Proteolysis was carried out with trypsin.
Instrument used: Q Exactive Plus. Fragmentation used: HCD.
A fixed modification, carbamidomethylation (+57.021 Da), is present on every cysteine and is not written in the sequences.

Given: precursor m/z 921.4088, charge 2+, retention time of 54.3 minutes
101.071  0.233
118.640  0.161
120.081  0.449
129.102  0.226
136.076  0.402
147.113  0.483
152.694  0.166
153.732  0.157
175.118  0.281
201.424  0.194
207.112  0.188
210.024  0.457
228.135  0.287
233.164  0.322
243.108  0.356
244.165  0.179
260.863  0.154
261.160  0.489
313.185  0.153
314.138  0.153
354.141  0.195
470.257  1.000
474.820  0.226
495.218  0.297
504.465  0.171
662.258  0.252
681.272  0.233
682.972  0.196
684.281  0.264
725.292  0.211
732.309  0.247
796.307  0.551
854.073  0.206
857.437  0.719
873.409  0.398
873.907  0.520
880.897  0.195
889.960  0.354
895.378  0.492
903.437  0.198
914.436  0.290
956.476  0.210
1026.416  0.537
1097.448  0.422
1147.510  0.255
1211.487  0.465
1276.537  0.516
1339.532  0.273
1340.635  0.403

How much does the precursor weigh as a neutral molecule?
From (m/z − 1.00728) × 2 we get 1840.803 Da.

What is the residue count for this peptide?
It has 16 residues.

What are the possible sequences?
FLNQQNAMVDADM(ox)NSK (99%)

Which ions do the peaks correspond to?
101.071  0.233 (immonium Q)
118.640  0.161 (unassigned)
120.081  0.449 (immonium F)
129.102  0.226 (y1-H2O)
136.076  0.402 (unassigned)
147.113  0.483 (y1)
152.694  0.166 (unassigned)
153.732  0.157 (unassigned)
175.118  0.281 (unassigned)
201.424  0.194 (unassigned)
207.112  0.188 (unassigned)
210.024  0.457 (unassigned)
228.135  0.287 (unassigned)
233.164  0.322 (a2)
243.108  0.356 (unassigned)
244.165  0.179 (unassigned)
260.863  0.154 (unassigned)
261.160  0.489 (b2)
313.185  0.153 (unassigned)
314.138  0.153 (unassigned)
354.141  0.195 (unassigned)
470.257  1.000 (unassigned)
474.820  0.226 (unassigned)
495.218  0.297 (y4)
504.465  0.171 (unassigned)
662.258  0.252 (unassigned)
681.272  0.233 (y6)
682.972  0.196 (unassigned)
684.281  0.264 (unassigned)
725.292  0.211 (y13-H2O++)
732.309  0.247 (y7-CH4SO)
796.307  0.551 (y7)
854.073  0.206 (unassigned)
857.437  0.719 (unassigned)
873.409  0.398 (unassigned)
873.907  0.520 (unassigned)
880.897  0.195 (unassigned)
889.960  0.354 (unassigned)
895.378  0.492 (y8)
903.437  0.198 (unassigned)
914.436  0.290 (unassigned)
956.476  0.210 (unassigned)
1026.416  0.537 (y9)
1097.448  0.422 (y10)
1147.510  0.255 (unassigned)
1211.487  0.465 (y11)
1276.537  0.516 (unassigned)
1339.532  0.273 (y12)
1340.635  0.403 (unassigned)

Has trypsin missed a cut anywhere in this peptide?
It has none.